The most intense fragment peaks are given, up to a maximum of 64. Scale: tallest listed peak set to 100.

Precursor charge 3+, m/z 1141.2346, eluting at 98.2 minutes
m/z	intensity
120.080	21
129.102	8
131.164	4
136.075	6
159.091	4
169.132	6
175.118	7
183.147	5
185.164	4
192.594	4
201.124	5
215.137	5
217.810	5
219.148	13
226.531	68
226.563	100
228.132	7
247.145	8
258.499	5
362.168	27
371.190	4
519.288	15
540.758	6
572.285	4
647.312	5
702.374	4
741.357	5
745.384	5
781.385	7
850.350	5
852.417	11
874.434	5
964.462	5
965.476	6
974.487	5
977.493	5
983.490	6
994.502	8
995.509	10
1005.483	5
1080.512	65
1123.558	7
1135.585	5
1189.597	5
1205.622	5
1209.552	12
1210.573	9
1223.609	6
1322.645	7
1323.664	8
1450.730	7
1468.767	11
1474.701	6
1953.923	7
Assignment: FVDLPGVQQHFTVPVSSFNLEPMAFDGSSIR (prob. 90%)
Monoisotopic mass: 3420.6813 Da | Intensity explained: 40% | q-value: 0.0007 | Measured neutral mass: 3420.682 Da | Order not shown by the fragments: F1-V2, L4-V13, P14-N19, P22-M23, F25-D26, G27-I30
Assigned peaks:
- imm F, 120.08
- y1, 175.12
- a2, 219.15
- b2, 247.15
- b3, 362.17
- int(PVSS), 371.19
- y5, 519.29
- y10^2, 540.76
- y7, 781.39
- y8, 852.42
- y10, 1080.51
- y11, 1209.55
- y22-H2O^2, 1210.57
- y12, 1322.65
- b13-H2O, 1450.73
- b13, 1468.77
- y18, 1953.92

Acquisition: Experimental condition: material: tomb wall material. Proteins were proteolysed with trypsin. Instrument: Orbitrap Exploris 480 (fragmentation by HCD).